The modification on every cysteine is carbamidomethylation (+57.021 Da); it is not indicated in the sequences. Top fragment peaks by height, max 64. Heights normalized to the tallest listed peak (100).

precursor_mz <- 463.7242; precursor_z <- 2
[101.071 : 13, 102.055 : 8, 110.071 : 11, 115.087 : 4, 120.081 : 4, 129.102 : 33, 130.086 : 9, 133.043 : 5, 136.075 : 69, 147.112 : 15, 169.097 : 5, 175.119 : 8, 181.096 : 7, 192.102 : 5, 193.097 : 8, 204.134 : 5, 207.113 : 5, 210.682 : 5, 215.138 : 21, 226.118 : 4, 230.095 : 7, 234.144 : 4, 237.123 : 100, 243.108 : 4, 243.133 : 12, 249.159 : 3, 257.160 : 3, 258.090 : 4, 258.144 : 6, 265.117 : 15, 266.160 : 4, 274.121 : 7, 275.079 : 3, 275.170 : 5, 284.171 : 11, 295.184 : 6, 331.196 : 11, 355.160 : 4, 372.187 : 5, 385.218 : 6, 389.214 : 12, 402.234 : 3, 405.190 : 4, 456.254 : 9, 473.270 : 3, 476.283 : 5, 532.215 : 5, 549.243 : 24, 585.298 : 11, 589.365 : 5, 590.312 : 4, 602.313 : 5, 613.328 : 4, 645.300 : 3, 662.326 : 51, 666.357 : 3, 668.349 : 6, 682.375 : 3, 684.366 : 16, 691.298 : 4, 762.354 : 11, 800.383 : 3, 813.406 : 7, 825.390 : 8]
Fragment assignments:
147.112 → y1 +K
275.170 → y2 +Q
389.214 → y3 +N
549.243 → y4 +C
662.326 → y5 +L
825.390 → y6 +Y
265.117 → b2 +TY
129.102 → y1-H2O
130.086 → y1-NH3
257.160 → y2-H2O
258.144 → y2-NH3
372.187 → y3-NH3
532.215 → y4-NH3
645.300 → y5-NH3
237.123 → a2
243.108 → int NQ
274.121 → int LC
275.079 → int CN
101.071 → imm. Q
133.043 → imm. C(cam)
136.075 → imm. Y
Interpretation: TYLCNQK
Estimated confidence: almost certain, 99%
Modifications: only the fixed ones | Monoisotopic mass: 925.4328 Da | Mass error: +1.2 ppm | Matched intensity: 59% | Neutral mass: 925.434 Da

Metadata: Sampled organism(s): Actinia fragacea. Sample details: material: nematocysts; extract: SDT buffer protein extract, trypsin digest. The protease here was trypsin. The mass spectrometer was Q Exactive HF.